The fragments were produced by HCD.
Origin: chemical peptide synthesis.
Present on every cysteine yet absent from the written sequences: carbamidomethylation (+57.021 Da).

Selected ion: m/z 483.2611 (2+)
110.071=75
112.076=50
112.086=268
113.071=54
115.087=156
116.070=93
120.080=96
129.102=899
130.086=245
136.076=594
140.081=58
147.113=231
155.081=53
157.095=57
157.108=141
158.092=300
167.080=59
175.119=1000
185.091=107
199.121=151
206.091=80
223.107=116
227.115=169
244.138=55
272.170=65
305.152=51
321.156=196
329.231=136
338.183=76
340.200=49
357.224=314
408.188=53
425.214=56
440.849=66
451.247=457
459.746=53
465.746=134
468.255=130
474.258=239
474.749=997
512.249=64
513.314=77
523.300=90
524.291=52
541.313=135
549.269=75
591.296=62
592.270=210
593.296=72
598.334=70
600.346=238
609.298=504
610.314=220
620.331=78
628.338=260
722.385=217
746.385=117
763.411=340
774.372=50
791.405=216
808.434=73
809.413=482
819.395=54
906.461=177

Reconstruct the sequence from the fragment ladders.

Precursor record: m/z 483.2611 | charge 2+ | neutral mass 964.508 Da.

y series read C-terminus first; origin at water plus a proton (19.018):
y1 175.119: +156.101 = R
y2 338.183: +163.064 = Y
y3 425.214: +87.031 = S
y4 512.249: +87.035 = S
y5 609.298: +97.049 = P
y6 722.385: +113.087 = L/I
y7 809.413: +87.028 = S
Last y ion to MH+: 156.10 = R

b ions in order from the N-terminus, measured from a proton (1.007):
b2 244.138: +243.131 = a gap that may be D + K, or R + S (this step gives no order)
b3 357.224: +113.086 = L/I
b5 541.313: +184.089 = a gap that may be P + S (this step gives no order)
b6 628.338: +87.025 = S
b7 791.405: +163.067 = Y
Spacing between the final b ion and MH+ minus water: 156.10 = R

The match is RSLPSSYR (calculated mass 964.509 Da). These steps cannot tell L from I.

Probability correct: 0.99
Fragment annotation:
| m/z | ion |
|---|---|
| 112.086 | R-NH3 immonium |
| 136.076 | Y immonium |
| 157.095 | int. PS-CO |
| 157.108 | y1-H2O |
| 158.092 | y1-NH3 |
| 167.080 | int. PS-H2O |
| 175.119 | y1 |
| 185.091 | int. PS |
| 227.115 | b2-NH3 |
| 244.138 | b2 |
| 305.152 | y5^2+ |
| 321.156 | y2-NH3 |
| 329.231 | a3 |
| 338.183 | y2 |
| 340.200 | b3-NH3 |
| 357.224 | b3 |
| 408.188 | y3-NH3 |
| 425.214 | y3 |
| 474.258 | prec-H2O^2+ |
| 474.749 | prec-NH3^2+ |
| 512.249 | y4 |
| 513.314 | a5 |
| 523.300 | b5-H2O |
| 541.313 | b5 |
| 591.296 | y5-H2O |
| 592.270 | y5-NH3 |
| 600.346 | a6 |
| 609.298 | y5 |
| 628.338 | b6 |
| 722.385 | y6 |
| 763.411 | a7 |
| 774.372 | b7-NH3 |
| 791.405 | b7 |
| 809.413 | y7 |